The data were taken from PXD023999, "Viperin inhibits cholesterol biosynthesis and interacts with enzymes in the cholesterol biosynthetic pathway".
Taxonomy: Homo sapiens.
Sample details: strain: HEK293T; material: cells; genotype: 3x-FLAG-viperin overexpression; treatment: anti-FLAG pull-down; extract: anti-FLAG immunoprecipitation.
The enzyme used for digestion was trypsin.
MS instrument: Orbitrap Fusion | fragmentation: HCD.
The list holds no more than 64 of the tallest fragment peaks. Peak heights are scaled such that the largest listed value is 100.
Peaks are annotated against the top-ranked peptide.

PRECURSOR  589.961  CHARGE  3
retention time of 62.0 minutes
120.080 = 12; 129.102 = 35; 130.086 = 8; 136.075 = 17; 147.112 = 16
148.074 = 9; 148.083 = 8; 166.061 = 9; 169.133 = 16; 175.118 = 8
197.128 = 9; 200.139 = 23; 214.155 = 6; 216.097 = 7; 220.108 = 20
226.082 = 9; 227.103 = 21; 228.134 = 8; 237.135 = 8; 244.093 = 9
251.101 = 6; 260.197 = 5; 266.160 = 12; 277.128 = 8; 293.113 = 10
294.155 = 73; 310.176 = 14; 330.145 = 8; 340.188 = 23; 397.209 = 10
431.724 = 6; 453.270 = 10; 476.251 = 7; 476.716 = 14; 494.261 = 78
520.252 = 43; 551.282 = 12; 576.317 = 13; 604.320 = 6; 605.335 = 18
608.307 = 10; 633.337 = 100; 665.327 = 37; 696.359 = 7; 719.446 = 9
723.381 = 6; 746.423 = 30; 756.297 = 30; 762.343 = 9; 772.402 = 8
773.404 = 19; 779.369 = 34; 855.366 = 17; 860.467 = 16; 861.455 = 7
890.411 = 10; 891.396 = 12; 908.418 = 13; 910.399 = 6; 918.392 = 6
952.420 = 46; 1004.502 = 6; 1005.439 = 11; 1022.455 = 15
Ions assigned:
147.112,y1 +K
310.176,y2 +Y
397.209,y3 +S
494.261,y4 +P
608.307,y5 +N
665.327,y6 +G
779.369,y7 +N
908.418,y8 +E
1022.455,y9 +N
294.155,b2 +(+57.02)-VH
520.252,b4 +PE
633.337,b5 +I
746.423,b6 +I
860.467,b7 +N
130.086,y1-NH3
476.251,y4-H2O
762.343,y7-NH3
890.411,y8-H2O
891.396,y8-NH3
1005.439,y9-NH3
129.102,a1
266.160,a2
200.139,IN-CO internal
216.097,NE-CO internal
226.082,NE-H2O internal
227.103,PE internal
228.134,IN internal
244.093,NE internal
251.101,SY internal
340.188,PEI internal
453.270,PEII internal
696.359,PEIINE internal
136.075,Imm-Y
Rank 1: (+57.02)-VHPEIINENGNPSYK
Match probability: 70%